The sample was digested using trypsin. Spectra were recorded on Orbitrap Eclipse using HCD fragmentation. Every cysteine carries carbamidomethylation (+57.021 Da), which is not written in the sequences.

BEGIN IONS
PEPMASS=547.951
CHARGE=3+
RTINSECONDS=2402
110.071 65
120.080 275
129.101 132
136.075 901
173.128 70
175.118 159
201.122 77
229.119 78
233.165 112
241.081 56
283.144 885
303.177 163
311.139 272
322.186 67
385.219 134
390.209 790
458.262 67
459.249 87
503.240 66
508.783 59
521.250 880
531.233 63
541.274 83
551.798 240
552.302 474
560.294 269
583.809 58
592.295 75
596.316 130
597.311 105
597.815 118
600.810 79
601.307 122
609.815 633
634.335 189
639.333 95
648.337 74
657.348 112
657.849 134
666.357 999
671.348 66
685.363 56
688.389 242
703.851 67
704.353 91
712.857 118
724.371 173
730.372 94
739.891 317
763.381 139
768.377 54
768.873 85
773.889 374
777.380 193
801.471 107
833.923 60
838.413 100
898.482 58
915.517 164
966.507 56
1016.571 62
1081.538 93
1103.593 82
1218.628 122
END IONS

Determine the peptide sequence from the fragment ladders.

Precursor record: m/z 547.951 | charge 3+ | neutral mass 1640.831 Da.

y ladder, read from the C-terminal end, beginning with water plus a proton (19.018):
y1 175.118: +156.100 = R
y2 322.186: +147.068 = F
y3 459.249: +137.063 = H
y4 560.294: +101.045 = T
y5 688.389: +128.095 = K
y6 801.471: +113.082 = L/I
y7 915.517: +114.046 = N
y8 1016.571: +101.054 = T
y9 1103.593: +87.022 = S
y10 1218.628: +115.035 = D
What is left from the last y ion to MH+: 423.21 = a gap, not read here

Together the steps give [423.21]DSTNLKTHFR, with each open stretch written as its mass. L stands for leucine or isoleucine, which have the same mass.

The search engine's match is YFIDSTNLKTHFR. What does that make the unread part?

Gap 423.21 -> YFI (423.216)
Peptide mass: 1640.831 Da (calculated).

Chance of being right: 0.99
Labelled peaks: 110.071 -> imm. H, 120.080 -> imm. F, 136.075 -> imm. Y, 175.118 -> y1, 201.122 -> internal ID-CO, 229.119 -> internal ID, 283.144 -> a2, 311.139 -> b2, 322.186 -> y2, 458.262 -> y7^2, 459.249 -> y3, 508.783 -> y8^2, 552.302 -> y9^2, 560.294 -> y4, 600.810 -> y10-H2O^2, 601.307 -> y10-NH3^2, 609.815 -> y10^2, 657.348 -> y11-H2O^2, 657.849 -> y11-NH3^2, 666.357 -> y11^2, 688.389 -> y5, 739.891 -> y12^2, 801.471 -> y6, 898.482 -> y7-NH3, 915.517 -> y7, 1016.571 -> y8, 1103.593 -> y9, 1218.628 -> y10
Likely also present: IRDPNQGGKDITEEIMSGAR, 4+, precursor 547.53. Ions: 303.177 -> y3, 385.219 -> b3, 390.209 -> y4, 521.250 -> y5, 596.316 -> b5, 634.335 -> y6, 724.371 -> b6, 763.381 -> y7, 838.413 -> b8, 966.507 -> b9, 1081.538 -> b10